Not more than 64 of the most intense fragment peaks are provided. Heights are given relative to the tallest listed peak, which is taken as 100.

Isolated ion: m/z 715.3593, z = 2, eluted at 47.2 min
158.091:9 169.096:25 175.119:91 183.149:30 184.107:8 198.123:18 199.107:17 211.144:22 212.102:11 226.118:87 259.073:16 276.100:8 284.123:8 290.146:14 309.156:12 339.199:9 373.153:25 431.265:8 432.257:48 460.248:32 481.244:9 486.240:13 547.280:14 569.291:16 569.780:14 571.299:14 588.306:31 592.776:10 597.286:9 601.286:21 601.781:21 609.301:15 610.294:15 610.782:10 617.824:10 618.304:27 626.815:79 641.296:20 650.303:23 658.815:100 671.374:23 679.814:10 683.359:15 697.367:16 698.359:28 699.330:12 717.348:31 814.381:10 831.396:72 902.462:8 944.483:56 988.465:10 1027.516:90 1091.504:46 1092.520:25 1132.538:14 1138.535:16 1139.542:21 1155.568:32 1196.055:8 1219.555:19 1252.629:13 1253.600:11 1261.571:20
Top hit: IPQM(+15.99)LNEQGLDR 99%
PTMs: oxidation on M4
Theoretical neutral mass: 1428.7031 Da
Share of listed intensity explained: 66%
Cleavages seen: 10 of 11
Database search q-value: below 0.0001
Source protein: CTP synthase (pyrG, Q1LPI8)
Protein positions: 251-262
Organism: Cupriavidus metallidurans
Order not shown by the fragments: G9-L10
Ions assigned: y1 175.12 | y2 290.15 | y4 460.25 | y5 588.31 | y6 717.35 | y7 831.40 | y8 944.48 | y9 1091.50 | y10 1219.56 | y10^2+ 610.29 | y11^2+ 658.82 | b2 211.14 | b3 339.20 | b4 486.24 | y1-17 158.09 | y6-18 699.33 | y7-17 814.38 | y9-64 1027.52 | y10-64 1155.57 | y10-18^2+ 601.29 | y10-17^2+ 601.78 | y11-64 1252.63 | y11-64^2+ 626.82 | y11-17^2+ 650.30 | a2 183.15 | precursor-64^2+ 683.36 | int(PQ-28) 198.12 | int(PQ) 226.12 | int(QM(+15.99)) 276.10 | int(PQM(+15.99)) 373.15

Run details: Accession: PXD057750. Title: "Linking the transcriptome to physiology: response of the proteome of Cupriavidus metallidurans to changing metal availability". The sample was obtained from Cupriavidus metallidurans CH34. Experimental condition: medium: Tris-buffered mineral salt medium with sodium gluconate. The digesting enzyme was trypsin. MS2 spectra: HCD, acquired on Orbitrap Exploris 480.